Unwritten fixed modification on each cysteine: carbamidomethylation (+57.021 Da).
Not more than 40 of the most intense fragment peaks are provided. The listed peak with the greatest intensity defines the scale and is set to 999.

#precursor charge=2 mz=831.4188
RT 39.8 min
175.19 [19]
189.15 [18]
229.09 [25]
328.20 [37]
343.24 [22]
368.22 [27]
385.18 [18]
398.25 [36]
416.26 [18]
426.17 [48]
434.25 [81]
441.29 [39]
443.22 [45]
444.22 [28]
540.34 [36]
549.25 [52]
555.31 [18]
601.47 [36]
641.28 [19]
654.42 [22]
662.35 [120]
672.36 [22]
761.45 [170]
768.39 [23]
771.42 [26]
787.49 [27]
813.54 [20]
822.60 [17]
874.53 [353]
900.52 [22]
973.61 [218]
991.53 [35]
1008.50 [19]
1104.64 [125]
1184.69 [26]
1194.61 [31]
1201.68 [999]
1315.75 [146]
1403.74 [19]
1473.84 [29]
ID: GMGTNPMVLVIDMQR
Confidence in the match: 0.90
Modified residues: none; Chemical formula: C69H120N20O21S3; Bonds covered: 11 of 14; Measured neutral mass: 1660.823 Da
Annotation: 175.19 -> y1 | 189.15 -> b2 | 229.09 -> b3-NH3 | 416.26 -> y3-H2O | 434.25 -> y3 | 443.22 -> b5-H2O | 540.34 -> b6-H2O | 549.25 -> y4 | 601.47 -> y10²⁺ | 662.35 -> y5 | 672.36 -> b7-NH3 | 761.45 -> y6 | 771.42 -> b8-NH3 | 874.53 -> y7 | 973.61 -> y8 | 1104.64 -> y9 | 1184.69 -> y10-NH3 | 1201.68 -> y10 | 1315.75 -> y11 | 1473.84 -> y13

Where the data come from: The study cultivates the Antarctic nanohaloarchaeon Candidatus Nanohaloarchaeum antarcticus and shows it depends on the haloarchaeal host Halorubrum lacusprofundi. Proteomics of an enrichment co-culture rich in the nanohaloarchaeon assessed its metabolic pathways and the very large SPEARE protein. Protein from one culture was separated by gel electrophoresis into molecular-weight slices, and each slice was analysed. Conditions of this sample: run type: fraction series; organism: Candidatus Nanohaloarchaeum antarcticus with Halorubrum lacusprofundi (enrichment co-culture); material: cells (whole cell protein extract); extract: SDS-PAGE gel slice, in-gel trypsin digest; fraction: gel slice below 52 kDa. The sample was digested using trypsin. The instrument in this experiment was Orbitrap Fusion Lumos. Fragment tolerance: 0.5 m/z.